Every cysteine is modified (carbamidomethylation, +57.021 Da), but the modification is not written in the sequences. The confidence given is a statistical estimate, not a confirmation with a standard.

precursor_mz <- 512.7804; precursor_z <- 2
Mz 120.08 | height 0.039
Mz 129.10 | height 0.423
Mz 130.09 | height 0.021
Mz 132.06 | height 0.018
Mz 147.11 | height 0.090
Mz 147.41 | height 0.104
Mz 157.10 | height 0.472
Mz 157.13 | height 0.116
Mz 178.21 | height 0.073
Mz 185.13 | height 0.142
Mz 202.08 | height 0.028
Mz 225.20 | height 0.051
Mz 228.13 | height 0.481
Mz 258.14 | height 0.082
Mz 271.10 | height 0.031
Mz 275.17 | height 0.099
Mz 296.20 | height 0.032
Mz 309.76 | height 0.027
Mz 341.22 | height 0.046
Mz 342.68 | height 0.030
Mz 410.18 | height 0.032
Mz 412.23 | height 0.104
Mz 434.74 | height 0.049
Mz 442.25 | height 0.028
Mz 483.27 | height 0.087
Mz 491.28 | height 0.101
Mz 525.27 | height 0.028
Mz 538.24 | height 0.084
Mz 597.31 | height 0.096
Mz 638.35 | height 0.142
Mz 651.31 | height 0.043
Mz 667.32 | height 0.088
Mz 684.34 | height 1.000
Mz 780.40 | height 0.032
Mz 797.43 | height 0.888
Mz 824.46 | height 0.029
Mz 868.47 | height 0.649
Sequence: (carb)-LALSNAHQK - 85%; or none of these - 15%
Modified residues: carbamylation on the N-terminus; Theoretical neutral mass: 1023.5461 Da; Precursor mass error: +0.1 ppm; Bond coverage: 8 of 8; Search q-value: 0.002; Order taken from the database: none
Fragment ions:
Mz 120.08 | height 0.039 | ion unassigned
Mz 129.10 | height 0.423 | ion a1
Mz 130.09 | height 0.021 | ion y1-NH3
Mz 132.06 | height 0.018 | ion unassigned
Mz 147.11 | height 0.090 | ion y1
Mz 147.41 | height 0.104 | ion unassigned
Mz 157.10 | height 0.472 | ion b1
Mz 157.13 | height 0.116 | ion int AL-CO
Mz 178.21 | height 0.073 | ion unassigned
Mz 185.13 | height 0.142 | ion int AL
Mz 202.08 | height 0.028 | ion int SN
Mz 225.20 | height 0.051 | ion unassigned
Mz 228.13 | height 0.481 | ion b2
Mz 258.14 | height 0.082 | ion y2-NH3
Mz 271.10 | height 0.031 | ion unassigned
Mz 275.17 | height 0.099 | ion y2
Mz 296.20 | height 0.032 | ion unassigned
Mz 309.76 | height 0.027 | ion unassigned
Mz 341.22 | height 0.046 | ion b3
Mz 342.68 | height 0.030 | ion y6++
Mz 410.18 | height 0.032 | ion unassigned
Mz 412.23 | height 0.104 | ion y3
Mz 434.74 | height 0.049 | ion y8++
Mz 442.25 | height 0.028 | ion unassigned
Mz 483.27 | height 0.087 | ion y4
Mz 491.28 | height 0.101 | ion unassigned
Mz 525.27 | height 0.028 | ion b5-NH3
Mz 538.24 | height 0.084 | ion unassigned
Mz 597.31 | height 0.096 | ion y5
Mz 638.35 | height 0.142 | ion unassigned
Mz 651.31 | height 0.043 | ion unassigned
Mz 667.32 | height 0.088 | ion y6-NH3
Mz 684.34 | height 1.000 | ion y6
Mz 780.40 | height 0.032 | ion y7-NH3
Mz 797.43 | height 0.888 | ion y7
Mz 824.46 | height 0.029 | ion unassigned
Mz 868.47 | height 0.649 | ion y8

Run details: The study covers Spodoptera frugiperda and Trichoplusia ni. Sample conditions: strain: High Five; material: cells; extract: tryptic peptides, high pH reversed-phase prefractionated; method: MaxQuant Andromeda peak list, HCD FTMS. Enzyme: trypsin. Multiply charged fragments may be listed at their singly charged m/z, since the data were charge-deconvoluted.